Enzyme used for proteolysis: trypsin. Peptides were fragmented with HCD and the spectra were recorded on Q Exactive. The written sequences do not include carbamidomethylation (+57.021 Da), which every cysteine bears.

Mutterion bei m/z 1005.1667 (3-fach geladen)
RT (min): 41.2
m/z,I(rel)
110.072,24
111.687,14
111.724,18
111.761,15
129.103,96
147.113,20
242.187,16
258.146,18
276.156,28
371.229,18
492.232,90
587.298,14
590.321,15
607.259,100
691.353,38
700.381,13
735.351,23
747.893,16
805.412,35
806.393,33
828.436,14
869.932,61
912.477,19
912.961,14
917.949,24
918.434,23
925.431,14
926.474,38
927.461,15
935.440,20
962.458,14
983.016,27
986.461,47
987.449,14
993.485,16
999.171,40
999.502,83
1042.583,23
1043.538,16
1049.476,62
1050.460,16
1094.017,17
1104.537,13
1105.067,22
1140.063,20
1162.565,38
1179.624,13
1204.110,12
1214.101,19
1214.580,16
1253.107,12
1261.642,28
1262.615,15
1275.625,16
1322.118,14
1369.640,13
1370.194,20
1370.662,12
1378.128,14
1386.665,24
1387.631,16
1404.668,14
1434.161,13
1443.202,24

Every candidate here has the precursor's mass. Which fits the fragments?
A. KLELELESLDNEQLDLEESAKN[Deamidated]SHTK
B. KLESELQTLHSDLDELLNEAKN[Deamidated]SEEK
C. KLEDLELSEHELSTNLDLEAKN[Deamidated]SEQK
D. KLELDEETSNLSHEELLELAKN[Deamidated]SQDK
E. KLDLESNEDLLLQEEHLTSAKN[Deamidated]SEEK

B, that is, KLESELQTLHSDLDELLNEAKN[Deamidated]SEEK. Per candidate, the matched b and y ions number 7 for A, 35 for B, 12 for C, 6 for D and 13 for E.

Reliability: almost certain, 99%
Annotated peaks:
110.072 → imm(H)
129.103 → y1-H2O
147.113 → y1
242.187 → b2
258.146 → y2-H2O
276.156 → y2
371.229 → b3
492.232 → y4
587.298 → b5
590.321 → b10++
607.259 → y5
691.353 → b12++
700.381 → b6
735.351 → y6
747.893 → b13++
805.412 → b14++
806.393 → y7
828.436 → b7
869.932 → b15++
912.477 → b8-NH3
917.949 → y16++
926.474 → b16++
935.440 → y8
983.016 → b17++
986.461 → y17++
999.171 → p-H2O+++
999.502 → p-NH3+++
1042.583 → b9
1049.476 → y9
1104.537 → b19++
1140.063 → b20++
1162.565 → y10
1179.624 → b10
1204.110 → b21++
1214.101 → y21++
1253.107 → b22-NH3++
1261.642 → b22++
1275.625 → y11
1322.118 → y23++
1378.128 → y24-NH3++
1386.665 → y24++
1404.668 → y12
1443.202 → y25++